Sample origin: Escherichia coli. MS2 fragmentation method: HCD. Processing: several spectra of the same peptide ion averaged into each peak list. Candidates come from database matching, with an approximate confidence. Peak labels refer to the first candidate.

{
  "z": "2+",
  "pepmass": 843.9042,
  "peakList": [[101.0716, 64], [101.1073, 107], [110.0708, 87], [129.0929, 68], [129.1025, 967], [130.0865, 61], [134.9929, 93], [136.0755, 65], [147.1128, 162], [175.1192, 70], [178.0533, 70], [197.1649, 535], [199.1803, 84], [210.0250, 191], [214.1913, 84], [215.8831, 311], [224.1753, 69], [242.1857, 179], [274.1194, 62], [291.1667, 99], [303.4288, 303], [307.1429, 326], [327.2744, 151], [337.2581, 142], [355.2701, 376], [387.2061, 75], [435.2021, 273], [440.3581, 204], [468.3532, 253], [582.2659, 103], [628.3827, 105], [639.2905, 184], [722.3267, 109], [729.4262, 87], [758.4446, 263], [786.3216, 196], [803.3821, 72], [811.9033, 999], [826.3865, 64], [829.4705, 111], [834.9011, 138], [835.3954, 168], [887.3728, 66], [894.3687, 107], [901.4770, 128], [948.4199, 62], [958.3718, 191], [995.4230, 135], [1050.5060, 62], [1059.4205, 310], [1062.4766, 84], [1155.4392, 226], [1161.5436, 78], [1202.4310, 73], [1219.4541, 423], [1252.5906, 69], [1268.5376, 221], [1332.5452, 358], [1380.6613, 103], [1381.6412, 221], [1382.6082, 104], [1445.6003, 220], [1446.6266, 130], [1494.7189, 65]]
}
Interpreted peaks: 147.11 y1 | 307.14 y2 | 435.20 y4 | 582.27 y5 | 639.29 y6 | 786.32 y7 | 958.37 y9 | 1059.42 y10 | 1219.45 y11 | 1332.55 y12 | 1445.60 y13 | 242.19 b2 | 355.27 b3 | 468.35 b4 | 628.38 b5 | 729.43 b6 | 901.48 b8 | 1252.59 b11 | 1380.66 b13 | 129.10 y1-H2O | 130.09 y1-NH3 | 722.33 y7-CH4SO | 894.37 y9-CH4SO | 995.42 y10-CH4SO | 1155.44 y11-CH4SO | 1202.43 y11-NH3 | 1268.54 y12-CH4SO | 1494.72 y14-CH4SO | 224.18 b2-H2O | 337.26 b3-H2O | 101.11 a1 | 214.19 a2 | 327.27 a3 | 440.36 a4 | 811.90 parent-CH4SO++ | 834.90 parent-H2O++ | 835.40 parent-NH3++ | 274.12 LC[+57.0215] internal | 387.21 ILC[+57.0215] internal | 1446.63 y13 iso1
Peptide candidates: {"KIILC[+57.0215]TGDM[+15.9949]GFGAC[+57.0215]K": "99%"}
Chemical formula: C71H119N19O22S3
Calculated monoisotopic mass: 1685.7939 Da
Source protein: Serine--tRNA ligase (serS, P0A8L1)
Taxon: Escherichia coli